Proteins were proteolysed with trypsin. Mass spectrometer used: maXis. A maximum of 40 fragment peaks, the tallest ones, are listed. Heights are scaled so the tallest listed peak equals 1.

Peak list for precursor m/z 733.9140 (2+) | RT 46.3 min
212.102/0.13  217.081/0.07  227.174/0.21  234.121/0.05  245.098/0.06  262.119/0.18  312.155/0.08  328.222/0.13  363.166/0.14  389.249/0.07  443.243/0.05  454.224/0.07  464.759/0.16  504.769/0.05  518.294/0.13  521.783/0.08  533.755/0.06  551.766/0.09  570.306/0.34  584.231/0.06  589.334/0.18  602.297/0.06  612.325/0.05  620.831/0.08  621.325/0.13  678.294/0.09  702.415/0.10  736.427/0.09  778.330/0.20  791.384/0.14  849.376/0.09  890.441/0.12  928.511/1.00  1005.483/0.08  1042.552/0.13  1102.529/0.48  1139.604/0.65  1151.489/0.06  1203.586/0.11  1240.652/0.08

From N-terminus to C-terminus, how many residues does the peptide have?
13 amino acid residues.

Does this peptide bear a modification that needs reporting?
The answer is no.

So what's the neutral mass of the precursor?
1465.813 Da, i.e. (m/z − 1.00728) × 2.

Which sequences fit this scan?
LLTPNPELAETIR, 99%

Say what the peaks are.
internal PN 212.102, b2 227.174, b3 328.222, y3 389.249, y8(2+) 464.759, y4 518.294, y9(2+) 521.783, y10(2+) 570.306, y5 589.334, y11(2+) 620.831, y6 702.415, y8 928.511, y9 1042.552, y10 1139.604, y11 1240.652